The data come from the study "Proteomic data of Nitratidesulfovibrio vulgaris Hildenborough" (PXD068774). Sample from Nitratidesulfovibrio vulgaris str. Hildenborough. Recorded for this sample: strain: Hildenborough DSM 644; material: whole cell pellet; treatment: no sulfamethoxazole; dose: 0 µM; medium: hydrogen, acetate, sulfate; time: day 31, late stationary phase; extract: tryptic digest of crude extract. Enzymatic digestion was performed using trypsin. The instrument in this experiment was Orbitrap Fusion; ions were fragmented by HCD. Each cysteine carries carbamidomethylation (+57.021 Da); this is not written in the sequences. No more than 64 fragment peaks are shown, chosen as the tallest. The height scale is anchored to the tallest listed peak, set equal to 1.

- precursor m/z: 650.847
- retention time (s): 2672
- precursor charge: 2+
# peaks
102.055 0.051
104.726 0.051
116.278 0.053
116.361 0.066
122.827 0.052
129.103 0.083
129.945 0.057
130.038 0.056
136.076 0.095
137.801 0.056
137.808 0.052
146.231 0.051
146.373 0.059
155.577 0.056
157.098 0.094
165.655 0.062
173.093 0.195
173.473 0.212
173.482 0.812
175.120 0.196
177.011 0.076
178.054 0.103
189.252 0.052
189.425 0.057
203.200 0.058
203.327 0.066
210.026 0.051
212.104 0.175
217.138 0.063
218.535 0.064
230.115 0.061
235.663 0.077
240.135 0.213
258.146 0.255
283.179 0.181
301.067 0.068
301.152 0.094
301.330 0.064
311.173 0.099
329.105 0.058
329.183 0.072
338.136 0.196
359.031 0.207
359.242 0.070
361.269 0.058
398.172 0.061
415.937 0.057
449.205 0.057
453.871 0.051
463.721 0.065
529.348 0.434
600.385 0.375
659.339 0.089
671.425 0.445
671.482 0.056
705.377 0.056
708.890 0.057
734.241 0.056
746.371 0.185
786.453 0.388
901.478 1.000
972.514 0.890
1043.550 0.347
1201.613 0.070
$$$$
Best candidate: VGTAADDAAGLAIR
Certainty: confident
Modifications: none
Elemental formula: C54H93N17O20
Calculated monoisotopic mass: 1299.6783 Da
Organism: Nitratidesulfovibrio vulgaris
Order taken from the database: G10-L11, A12-I13
What each peak is: [(129.10, "a2"), (157.10, "b2"), (173.09, "internal TA"), (175.12, "y1"), (212.10, "internal GTA-18"), (230.12, "internal GTA"), (240.14, "b3-18"), (258.15, "b3"), (301.15, "internal GTAA"), (311.17, "b4-18"), (329.18, "b4"), (359.24, "y3"), (529.35, "y5"), (600.39, "y6"), (671.43, "y7"), (786.45, "y8"), (901.48, "y9"), (972.51, "y10"), (1043.55, "y11"), (1201.61, "y13")]